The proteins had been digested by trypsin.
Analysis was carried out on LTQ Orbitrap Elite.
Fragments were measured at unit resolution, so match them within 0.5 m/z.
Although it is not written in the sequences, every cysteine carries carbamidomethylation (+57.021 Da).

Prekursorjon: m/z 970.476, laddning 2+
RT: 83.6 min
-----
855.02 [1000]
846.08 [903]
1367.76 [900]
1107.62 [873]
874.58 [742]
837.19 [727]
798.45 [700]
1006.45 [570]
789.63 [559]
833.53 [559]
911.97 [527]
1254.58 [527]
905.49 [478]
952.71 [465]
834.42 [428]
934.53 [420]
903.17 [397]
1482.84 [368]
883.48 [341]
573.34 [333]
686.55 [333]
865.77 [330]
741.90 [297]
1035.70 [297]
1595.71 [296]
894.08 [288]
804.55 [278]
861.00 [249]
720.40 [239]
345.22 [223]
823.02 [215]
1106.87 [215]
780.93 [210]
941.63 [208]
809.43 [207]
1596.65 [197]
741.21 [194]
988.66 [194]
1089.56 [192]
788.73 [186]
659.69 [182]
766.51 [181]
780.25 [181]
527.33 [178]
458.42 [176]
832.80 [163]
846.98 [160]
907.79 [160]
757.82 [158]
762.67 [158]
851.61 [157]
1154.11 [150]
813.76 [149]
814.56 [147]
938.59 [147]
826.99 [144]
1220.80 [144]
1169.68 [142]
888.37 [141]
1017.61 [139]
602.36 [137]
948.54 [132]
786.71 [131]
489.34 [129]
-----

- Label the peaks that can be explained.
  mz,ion
458.42,y5
573.34,y6 +D
686.55,y7 +L
833.53,y8 +F
934.53,y9 +T
1035.70,y10 +T
1106.87,y11 +A
1220.80,y12 +N
720.40,b6
905.49,b8 +NA
1006.45,b9 +T
1107.62,b10 +T
1254.58,b11 +F
1367.76,b12 +L
1482.84,b13 +D
741.90,b13(2+)
1595.71,b14 +L
798.45,b14(2+)
855.02,b15(2+) +L
883.48,b16(2+) +G
911.97,b17(2+) +G
1017.61,y10-H2O
888.37,b8-NH3
1089.56,b10-H2O
345.22,y4 or a3
1596.65,b14+i

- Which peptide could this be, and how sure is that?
  - DKEAM[+15.9949]ENATTFLDLLGGV [0.90]